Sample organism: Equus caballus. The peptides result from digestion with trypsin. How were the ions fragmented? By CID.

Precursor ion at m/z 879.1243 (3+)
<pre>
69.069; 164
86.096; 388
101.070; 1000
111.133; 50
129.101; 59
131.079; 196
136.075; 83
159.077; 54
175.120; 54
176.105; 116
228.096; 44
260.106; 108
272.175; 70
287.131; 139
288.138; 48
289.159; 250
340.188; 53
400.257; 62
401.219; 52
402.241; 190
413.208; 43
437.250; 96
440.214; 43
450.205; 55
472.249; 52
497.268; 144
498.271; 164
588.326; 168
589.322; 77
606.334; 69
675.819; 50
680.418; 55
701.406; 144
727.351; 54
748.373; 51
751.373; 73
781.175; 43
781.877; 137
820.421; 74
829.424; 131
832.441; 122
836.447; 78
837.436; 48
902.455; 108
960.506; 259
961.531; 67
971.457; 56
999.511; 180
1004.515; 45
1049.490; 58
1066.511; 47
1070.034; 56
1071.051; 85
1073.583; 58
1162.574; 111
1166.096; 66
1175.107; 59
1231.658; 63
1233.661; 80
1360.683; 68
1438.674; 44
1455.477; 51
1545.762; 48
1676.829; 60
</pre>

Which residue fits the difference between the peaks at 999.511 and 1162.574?
Here the gap is 163.063, a match for tyrosine (Y) with its residue mass of 163.063.

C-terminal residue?
R (arginine).

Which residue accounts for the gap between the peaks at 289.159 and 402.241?
The distance between the peaks is 113.082, which fits the residue mass of leucine or isoleucine (L/I), 113.084.

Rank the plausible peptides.
SAQPLPEIYYIEGTLQMIWINR
Reliability: 99%
Could also be: none found

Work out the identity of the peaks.
imm. L/I 86.10
imm. Q 101.07
a2+ 131.08
imm. Y 136.08
b2+ 159.08
y1+ 175.12
internal-QM 260.11
b3+ 287.13
y2+ 289.16
y3+ 402.24
internal-IYY 440.21
y7-NH3++ 472.25
b5+ 497.27
y4+ 588.33
y5+ 701.41
y6+ 832.44
b8+ 836.45
y7+ 960.51
b9+ 999.51
y17++ 1070.03
y8+ 1073.58
b10+ 1162.57
y19-H2O++ 1166.10
y19++ 1175.11
y10+ 1231.66
y11+ 1360.68
b14-NH3+ 1545.76

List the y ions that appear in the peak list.
y1, y2, y3, y4, y5, y6, y7, y8, y10, y11, y17 and y19.

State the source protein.
Zona pellucida binding protein (ZPBP, A0A3Q2GWC0), residues 412 to 433.